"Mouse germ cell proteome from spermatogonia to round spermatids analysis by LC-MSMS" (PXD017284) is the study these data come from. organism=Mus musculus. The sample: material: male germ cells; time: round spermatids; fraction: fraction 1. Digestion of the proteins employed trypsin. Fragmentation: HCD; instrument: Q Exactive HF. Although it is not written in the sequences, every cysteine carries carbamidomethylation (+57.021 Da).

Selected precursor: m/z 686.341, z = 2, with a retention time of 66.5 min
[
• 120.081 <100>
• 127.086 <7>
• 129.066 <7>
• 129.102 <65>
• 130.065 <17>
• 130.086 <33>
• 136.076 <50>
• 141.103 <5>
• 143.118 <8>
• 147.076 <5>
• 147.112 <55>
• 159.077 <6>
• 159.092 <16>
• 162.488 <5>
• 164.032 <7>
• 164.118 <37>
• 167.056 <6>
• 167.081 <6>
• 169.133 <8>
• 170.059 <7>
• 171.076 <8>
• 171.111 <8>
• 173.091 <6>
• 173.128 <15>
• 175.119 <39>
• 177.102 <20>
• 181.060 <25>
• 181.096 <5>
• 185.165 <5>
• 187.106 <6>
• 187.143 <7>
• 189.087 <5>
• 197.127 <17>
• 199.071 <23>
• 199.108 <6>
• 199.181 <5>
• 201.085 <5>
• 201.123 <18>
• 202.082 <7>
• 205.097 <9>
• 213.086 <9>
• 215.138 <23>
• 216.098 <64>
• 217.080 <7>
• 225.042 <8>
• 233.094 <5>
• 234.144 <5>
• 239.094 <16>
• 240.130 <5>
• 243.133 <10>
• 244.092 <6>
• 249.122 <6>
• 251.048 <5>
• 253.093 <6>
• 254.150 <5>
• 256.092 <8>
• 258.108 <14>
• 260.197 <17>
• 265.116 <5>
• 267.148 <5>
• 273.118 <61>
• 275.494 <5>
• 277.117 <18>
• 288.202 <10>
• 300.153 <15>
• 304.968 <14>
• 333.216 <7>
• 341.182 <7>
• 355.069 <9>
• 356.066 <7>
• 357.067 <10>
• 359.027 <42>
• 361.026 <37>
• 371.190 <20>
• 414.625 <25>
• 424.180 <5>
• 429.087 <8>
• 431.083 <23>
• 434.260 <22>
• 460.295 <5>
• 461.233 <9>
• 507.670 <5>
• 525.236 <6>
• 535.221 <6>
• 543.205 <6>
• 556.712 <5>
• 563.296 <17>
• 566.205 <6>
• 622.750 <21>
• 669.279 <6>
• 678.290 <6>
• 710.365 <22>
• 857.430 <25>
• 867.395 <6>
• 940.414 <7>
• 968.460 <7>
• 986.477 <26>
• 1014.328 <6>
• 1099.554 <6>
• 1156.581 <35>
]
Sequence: SQGLEFFETSVK (confidence 0.99)
Molecular formula: C62H94N14O21; Calculated monoisotopic mass: 1370.6718 Da; Matched intensity: 39%; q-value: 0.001; Taxon: Mus musculus; Cleavage: one end was not made by the enzyme
Peak annotations: 120.081 = immonium F, 129.102 = y_1-H2O, 130.086 = y_1-NH3, 147.112 = y_1, 199.071 = b_2-NH3, 216.098 = b_2, 256.092 = b_3-NH3, 273.118 = b_3, 300.153 = GLE internal, 333.216 = y_3, 434.260 = y_4, 563.296 = y_5, 710.365 = y_6, 857.430 = y_7, 968.460 = y_8-H2O, 986.477 = y_8, 1099.554 = y_9, 1156.581 = y_10